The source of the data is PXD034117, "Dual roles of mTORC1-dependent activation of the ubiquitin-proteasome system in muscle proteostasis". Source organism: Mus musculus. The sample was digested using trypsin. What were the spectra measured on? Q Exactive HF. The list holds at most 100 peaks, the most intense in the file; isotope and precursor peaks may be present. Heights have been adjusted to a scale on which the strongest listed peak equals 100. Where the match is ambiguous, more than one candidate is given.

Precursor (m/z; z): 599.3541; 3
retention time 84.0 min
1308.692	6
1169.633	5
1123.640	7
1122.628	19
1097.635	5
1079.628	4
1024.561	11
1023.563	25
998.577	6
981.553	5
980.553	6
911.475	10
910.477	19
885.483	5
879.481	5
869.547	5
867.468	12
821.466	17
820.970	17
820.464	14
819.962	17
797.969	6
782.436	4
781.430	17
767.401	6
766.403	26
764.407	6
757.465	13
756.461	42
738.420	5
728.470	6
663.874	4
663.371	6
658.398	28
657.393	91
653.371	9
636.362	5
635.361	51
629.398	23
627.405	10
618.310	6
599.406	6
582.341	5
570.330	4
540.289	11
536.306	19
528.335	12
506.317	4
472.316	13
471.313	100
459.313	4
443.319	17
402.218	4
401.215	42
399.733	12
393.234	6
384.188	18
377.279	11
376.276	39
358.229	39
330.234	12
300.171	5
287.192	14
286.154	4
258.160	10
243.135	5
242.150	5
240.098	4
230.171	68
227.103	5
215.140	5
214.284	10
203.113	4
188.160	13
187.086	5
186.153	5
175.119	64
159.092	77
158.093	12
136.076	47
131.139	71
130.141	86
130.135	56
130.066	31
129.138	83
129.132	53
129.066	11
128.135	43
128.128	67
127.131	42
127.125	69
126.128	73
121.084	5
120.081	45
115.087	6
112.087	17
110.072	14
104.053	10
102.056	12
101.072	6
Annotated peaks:
y1 +R 175.119
y3 +PE 401.215
y6^2 +QLR 399.733
y9^2 +VLE 570.330
y10^2 +W 663.371
b1 +(tmt)-G 287.192
b2 +A 358.229
b3 +L 471.313
b4 +W 657.393
b5 +V 756.461
b6 +L 869.547
y1-NH3 158.093
y2-H2O 286.154
y3-NH3 384.188
y4-NH3 540.289
y5-NH3 653.371
y6-NH3 781.430
y7-NH3 910.477
y8-NH3 1023.563
y9-NH3 1122.628
a2 330.234
a3 443.319
a4 629.398
a5 728.470
int(LE-CO) 215.140
int(PE) 227.103
int(QL) 242.150
int(LE) 243.135
int(LW) 300.171
imm(Q) 101.072
imm(E) 102.056
imm(R-NH3) 112.087
imm(W) 159.092
cleaved tag 230.171
reporter ion 126.128
reporter ion 127.125
reporter ion 127.131
reporter ion 128.128
reporter ion 128.135
reporter ion 129.132
reporter ion 129.138
reporter ion 130.135
reporter ion 130.141
reporter ion 131.139
y3+i 402.218
b3+i 472.316
b4+i 658.398
y10^2+i 663.874
b5+i 757.465
y6-NH3+i 782.436
y7-NH3+i 911.475
y8-NH3+i 1024.561
y9-NH3+i 1123.640
Sequence: (tmt)-GALWVLEQLRPER [very strong, 99%]
Molecular formula: C79[13C]4H135N22[15N]O21; Theoretical neutral mass: 1795.0307 Da; Intensity explained: 73%; Cleavages seen: 9 of 12; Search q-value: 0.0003; Source protein: Endonuclease G, mitochondrial (Endog, O08600); Position in protein: 88-100; Protein's organism: Mus musculus; Precursor neutral mass: 1795.040 Da; Order not fixed by the main ion series: Q8-R10, P11-E12